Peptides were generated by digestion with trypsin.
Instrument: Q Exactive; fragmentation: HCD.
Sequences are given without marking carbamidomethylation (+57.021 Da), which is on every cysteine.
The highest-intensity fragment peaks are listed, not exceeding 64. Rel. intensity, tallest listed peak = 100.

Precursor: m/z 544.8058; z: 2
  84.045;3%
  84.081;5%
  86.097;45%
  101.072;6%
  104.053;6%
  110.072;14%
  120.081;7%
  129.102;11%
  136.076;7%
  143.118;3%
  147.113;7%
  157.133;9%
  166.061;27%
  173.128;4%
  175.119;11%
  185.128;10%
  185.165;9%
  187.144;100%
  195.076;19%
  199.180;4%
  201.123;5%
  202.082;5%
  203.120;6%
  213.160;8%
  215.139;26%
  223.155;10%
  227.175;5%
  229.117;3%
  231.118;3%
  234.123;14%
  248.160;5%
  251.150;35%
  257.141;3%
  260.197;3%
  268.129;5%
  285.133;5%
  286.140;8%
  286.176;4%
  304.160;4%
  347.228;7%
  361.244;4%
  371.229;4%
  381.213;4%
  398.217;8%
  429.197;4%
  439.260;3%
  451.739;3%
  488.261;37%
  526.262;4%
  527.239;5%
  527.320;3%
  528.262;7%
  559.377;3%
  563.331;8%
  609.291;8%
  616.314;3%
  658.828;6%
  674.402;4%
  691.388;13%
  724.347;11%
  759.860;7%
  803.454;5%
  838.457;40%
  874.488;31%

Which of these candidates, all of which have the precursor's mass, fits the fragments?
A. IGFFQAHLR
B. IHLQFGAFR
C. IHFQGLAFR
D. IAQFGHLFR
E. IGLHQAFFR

(C)

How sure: 98%
Peak annotations:
imm L/I	86.097
y7	838.457
y8^2+	488.261
b2	251.150
imm H	110.072
y6	691.388
y1	175.119
a2	223.155
b3	398.217
y5	563.331
imm F	120.081
imm Q	101.072
imm Q-NH3	84.045
Probable second peptide in the scan: TIAEDLVVTK (2+), giving y1 147.113, b2 215.139, y2 248.160, b3 286.176, y3 347.228, y5 559.377, y7 803.454, y8 874.488